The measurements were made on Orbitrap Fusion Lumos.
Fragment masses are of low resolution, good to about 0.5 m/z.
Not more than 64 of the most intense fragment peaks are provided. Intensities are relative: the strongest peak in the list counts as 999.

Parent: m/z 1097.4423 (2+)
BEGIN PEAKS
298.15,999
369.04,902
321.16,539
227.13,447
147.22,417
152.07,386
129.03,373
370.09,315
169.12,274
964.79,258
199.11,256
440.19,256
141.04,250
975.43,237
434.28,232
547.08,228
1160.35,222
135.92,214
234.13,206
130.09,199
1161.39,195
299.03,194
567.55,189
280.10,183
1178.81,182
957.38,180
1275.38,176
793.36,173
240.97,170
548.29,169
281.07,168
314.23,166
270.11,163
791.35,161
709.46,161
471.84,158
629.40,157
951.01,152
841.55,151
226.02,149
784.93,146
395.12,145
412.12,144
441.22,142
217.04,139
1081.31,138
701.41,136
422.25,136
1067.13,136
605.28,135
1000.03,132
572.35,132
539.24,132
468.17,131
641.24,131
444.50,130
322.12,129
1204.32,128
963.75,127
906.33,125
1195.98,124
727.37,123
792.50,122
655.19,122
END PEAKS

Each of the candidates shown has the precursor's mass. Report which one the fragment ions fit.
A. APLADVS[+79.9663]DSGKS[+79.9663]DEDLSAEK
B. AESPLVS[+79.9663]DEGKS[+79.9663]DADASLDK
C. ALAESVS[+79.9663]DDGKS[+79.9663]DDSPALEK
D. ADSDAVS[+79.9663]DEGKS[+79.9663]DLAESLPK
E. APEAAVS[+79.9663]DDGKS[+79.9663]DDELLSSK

E

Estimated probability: 99%
Ions assigned: 129.03 y1-H2O+ | 141.04 a2+ | 147.22 y1+ | 169.12 b2+ | 234.13 y2+ | 270.11 a3+ | 280.10 b3-H2O+ | 298.15 b3+ | 321.16 y3+ | 369.04 b4+ | 370.09 b4+ isotope | 412.12 a5+ | 422.25 b5-H2O+ | 434.28 y4+ | 440.19 b5+ | 539.24 b6+ | 791.35 y7+ | 793.36 a8+ | 906.33 y8+